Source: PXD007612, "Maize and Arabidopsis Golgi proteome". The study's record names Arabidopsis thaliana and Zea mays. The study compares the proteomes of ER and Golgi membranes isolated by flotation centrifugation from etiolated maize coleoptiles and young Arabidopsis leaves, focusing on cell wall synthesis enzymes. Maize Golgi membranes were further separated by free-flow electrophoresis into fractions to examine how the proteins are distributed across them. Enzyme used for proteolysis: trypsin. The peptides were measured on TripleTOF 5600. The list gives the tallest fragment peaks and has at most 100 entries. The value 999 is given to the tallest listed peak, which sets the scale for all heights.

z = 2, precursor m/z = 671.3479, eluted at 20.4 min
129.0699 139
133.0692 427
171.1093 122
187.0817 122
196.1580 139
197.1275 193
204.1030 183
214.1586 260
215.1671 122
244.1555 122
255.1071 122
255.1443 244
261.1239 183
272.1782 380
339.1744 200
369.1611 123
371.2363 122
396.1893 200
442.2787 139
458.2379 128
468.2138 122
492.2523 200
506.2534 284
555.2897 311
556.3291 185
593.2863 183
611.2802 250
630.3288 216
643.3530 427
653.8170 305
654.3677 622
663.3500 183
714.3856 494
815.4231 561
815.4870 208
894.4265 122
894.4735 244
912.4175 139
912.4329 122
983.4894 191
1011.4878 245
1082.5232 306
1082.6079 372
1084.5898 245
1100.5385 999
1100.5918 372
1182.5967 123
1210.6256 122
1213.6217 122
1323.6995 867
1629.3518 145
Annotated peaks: 272.1782 y_2 +PR, 371.2363 y_3 +V, 442.2787 y_4 +A, 556.3291 y_5 +N, 643.3530 y_6 +S, 714.3856 y_7 +A, 815.4231 y_8 +T, 1100.5385 y_11 +NGN, 1213.6217 y_12 +I, 255.1443 y_2-NH3, 912.4329 y_9-NH3, 1082.5232 y_11-H2O, 339.1744 b_3-NH3, 396.1893 b_4-NH3, 611.2802 b_6-NH3, 214.1586 a_2
Peptide matches:
1) QINGNTASNAVPR (prob. 99%)
Elemental formula: C54H92N20O20
Calculated monoisotopic mass: 1340.6797 Da
Mass error: +1.2 ppm
Share of listed intensity explained: 39%
Cleavages seen: 9 of 12
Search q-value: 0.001
Observed mass: 1340.681 Da